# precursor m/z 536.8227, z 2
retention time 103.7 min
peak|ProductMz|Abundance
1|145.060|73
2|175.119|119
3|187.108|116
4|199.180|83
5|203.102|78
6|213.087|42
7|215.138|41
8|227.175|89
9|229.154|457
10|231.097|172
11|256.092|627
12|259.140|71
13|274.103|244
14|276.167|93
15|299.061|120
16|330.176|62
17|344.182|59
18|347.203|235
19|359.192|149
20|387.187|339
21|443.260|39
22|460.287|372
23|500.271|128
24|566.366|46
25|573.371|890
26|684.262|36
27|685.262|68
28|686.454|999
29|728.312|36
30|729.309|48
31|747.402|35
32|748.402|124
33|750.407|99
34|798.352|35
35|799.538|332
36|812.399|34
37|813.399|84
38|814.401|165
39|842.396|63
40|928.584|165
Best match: (carb)-TEIIILATR, probability 0.90
Chemical formula: C47H85N13O15; Monoisotopic mass: 1071.6288 Da; Precursor error: +1.9 ppm; Explained intensity: 72%; Backbone bonds with an ion: 8 of 8; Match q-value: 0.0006; Precursor neutral mass: 1071.631 Da; Residues the ladder does not order: none
Fragment matches: 175.119 is y1 | 276.167 is y2 | 347.203 is y3 | 460.287 is y4 | 573.371 is y5 | 686.454 is y6 | 799.538 is y7 | 928.584 is y8 | 145.060 is b1 | 274.103 is b2 | 387.187 is b3 | 500.271 is b4 | 259.140 is y2-NH3 | 330.176 is y3-NH3 | 443.260 is y4-NH3 | 256.092 is b2-H2O | 359.192 is a3 | 199.180 is II-CO internal | 227.175 is II internal

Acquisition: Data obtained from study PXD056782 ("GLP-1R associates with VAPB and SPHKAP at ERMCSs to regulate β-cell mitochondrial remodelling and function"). The sample originates from Rattus norvegicus. The study asks how the activated GLP-1 receptor in pancreatic beta cells links to mitochondrial remodelling. Anti-FLAG co-immunoprecipitates from rat INS-1 832/3 cells stably expressing SNAP/FLAG-tagged human GLP-1R were analysed by label-free LC-MS/MS to define receptor interactors under vehicle versus brief agonist stimulation. The peptides result from digestion with trypsin. How were the spectra acquired? On Q Exactive, using HCD.